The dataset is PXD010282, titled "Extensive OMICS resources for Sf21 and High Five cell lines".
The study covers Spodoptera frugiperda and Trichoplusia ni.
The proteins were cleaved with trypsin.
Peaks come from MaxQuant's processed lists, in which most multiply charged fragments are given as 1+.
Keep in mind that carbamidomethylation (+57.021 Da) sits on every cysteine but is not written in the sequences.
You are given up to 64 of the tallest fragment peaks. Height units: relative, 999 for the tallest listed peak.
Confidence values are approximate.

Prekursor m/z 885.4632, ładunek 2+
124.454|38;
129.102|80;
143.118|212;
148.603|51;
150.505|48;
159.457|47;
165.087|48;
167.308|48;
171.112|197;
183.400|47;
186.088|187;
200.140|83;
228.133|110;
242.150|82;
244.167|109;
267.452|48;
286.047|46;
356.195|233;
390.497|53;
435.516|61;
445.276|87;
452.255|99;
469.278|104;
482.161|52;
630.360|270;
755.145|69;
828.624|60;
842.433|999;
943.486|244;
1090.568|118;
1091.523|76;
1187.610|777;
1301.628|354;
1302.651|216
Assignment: AVANINPFTPDGQALNK
Est. probability: 99%
Close rivals: none found
Modifications: none; Backbone bonds with an ion: 10 of 16; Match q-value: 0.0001; Residues whose order the peaks leave open: A1-V2, P10-D11, G12-Q13, A14-K17
Assigned peaks: {"445.276": "y4", "630.360": "y6", "842.433": "y8", "943.486": "y9", "1090.568": "y10", "1187.610": "y11", "171.112": "b2", "242.150": "b3", "356.195": "b4", "469.278": "b5", "129.102": "y1-H2O", "452.255": "b5-NH3", "143.118": "a2", "186.088": "internal AN", "200.140": "internal NI-CO", "228.133": "internal NI"}